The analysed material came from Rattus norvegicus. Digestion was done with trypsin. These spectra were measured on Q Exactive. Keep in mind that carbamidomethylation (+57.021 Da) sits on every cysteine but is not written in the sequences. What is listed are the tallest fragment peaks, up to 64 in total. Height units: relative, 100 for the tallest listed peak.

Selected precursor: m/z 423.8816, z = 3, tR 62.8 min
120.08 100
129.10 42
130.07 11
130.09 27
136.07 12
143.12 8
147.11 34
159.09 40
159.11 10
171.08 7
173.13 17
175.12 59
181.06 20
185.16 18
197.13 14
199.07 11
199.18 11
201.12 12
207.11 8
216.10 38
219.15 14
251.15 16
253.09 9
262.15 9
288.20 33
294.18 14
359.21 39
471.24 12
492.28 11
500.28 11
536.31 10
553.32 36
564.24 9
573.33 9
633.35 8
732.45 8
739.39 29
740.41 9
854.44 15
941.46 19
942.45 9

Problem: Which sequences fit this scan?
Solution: SQLSDWQHLR
Confidence in the match: high, 99%

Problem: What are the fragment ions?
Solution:
mz,ion
175.12,y1
159.09,W immonium
216.10,b2
553.32,y4
288.20,y2
739.39,y5
941.46,y7
854.44,y6
471.24,y7++
199.07,b2-NH3

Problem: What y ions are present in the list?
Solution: y1, y2, y4, y5, y6 and y7.